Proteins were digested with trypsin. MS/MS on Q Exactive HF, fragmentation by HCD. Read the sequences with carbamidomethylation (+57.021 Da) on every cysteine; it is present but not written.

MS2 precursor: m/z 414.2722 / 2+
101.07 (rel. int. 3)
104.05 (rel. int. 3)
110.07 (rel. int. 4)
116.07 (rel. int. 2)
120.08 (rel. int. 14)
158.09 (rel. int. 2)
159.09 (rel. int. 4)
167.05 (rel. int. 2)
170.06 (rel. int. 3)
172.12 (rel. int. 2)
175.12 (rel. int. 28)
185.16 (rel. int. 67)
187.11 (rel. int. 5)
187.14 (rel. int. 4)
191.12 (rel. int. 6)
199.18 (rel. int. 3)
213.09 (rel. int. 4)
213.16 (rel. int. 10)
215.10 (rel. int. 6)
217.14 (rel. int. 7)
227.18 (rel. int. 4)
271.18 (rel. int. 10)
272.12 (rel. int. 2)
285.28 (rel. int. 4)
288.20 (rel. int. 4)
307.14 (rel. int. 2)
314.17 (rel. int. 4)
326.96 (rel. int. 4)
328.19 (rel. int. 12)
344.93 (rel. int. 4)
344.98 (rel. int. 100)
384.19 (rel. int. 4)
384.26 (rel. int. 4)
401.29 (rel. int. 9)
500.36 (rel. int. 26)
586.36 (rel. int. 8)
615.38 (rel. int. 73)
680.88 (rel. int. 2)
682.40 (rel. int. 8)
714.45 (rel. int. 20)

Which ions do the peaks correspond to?
m/z 158.09: y1-NH3
m/z 175.12: y1
m/z 185.16: a2
m/z 187.11: int VD-CO
m/z 199.18: int IL-CO
m/z 213.16: b2
m/z 215.10: int VD
m/z 227.18: int IL
m/z 271.18: y2-NH3
m/z 288.20: y2
m/z 314.17: int VDV
m/z 328.19: b3
m/z 384.26: y3-NH3
m/z 401.29: y3
m/z 500.36: y4
m/z 615.38: y5
m/z 714.45: y6

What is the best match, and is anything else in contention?
IVDVILR - very high, 99%

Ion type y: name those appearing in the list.
y1, y2, y3, y4, y5 and y6.

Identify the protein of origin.
Uncharacterized protein (CHLRE_16g658900v5, A0A2K3CTE7), residues 1453 to 1459 (other genes whose proteins hold it: 3).